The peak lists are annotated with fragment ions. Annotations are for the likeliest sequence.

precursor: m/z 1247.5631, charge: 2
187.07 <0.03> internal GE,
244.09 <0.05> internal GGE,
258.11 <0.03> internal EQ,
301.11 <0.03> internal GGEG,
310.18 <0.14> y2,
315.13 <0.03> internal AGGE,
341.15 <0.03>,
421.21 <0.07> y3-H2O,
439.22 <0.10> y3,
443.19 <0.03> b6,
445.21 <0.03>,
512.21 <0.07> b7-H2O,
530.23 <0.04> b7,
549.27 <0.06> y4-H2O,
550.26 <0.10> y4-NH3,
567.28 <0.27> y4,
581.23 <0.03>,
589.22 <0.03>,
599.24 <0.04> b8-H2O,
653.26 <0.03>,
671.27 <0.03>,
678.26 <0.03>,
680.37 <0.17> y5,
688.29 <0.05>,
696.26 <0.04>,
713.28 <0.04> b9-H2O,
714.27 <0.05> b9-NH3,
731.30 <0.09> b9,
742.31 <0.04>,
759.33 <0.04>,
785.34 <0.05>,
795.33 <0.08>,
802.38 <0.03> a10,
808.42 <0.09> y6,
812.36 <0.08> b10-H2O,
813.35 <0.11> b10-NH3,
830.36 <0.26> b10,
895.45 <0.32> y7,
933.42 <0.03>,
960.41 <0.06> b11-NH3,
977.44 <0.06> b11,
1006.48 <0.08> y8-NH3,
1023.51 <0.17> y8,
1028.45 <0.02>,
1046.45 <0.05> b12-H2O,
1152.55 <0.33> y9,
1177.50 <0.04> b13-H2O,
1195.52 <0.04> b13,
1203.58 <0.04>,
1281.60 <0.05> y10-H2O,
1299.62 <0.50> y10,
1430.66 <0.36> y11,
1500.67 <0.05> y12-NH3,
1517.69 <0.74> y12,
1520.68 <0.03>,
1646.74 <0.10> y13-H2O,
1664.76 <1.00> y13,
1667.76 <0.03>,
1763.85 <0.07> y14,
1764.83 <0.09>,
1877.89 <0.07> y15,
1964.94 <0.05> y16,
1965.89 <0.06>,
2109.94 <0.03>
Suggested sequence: AAGGEGSSNVFSMFEQSQIQEYK
Estimated confidence: near certain
Modifications: none; Elemental formula: C107H160N28O39S; Bonds covered: 16 of 22; Organism: Danio rerio; Precursor neutral mass: 2493.112 Da; Residues whose order the peaks leave open: A1-G6, Y22-K23

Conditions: Sample source (organism): Danio rerio. Conditions of this sample: material: regenerating mandible tissue. The proteins underwent trypsin digestion. Mass spectrometer used: Q Exactive HF. Charge deconvolution was applied to those fragments whose charge was readable.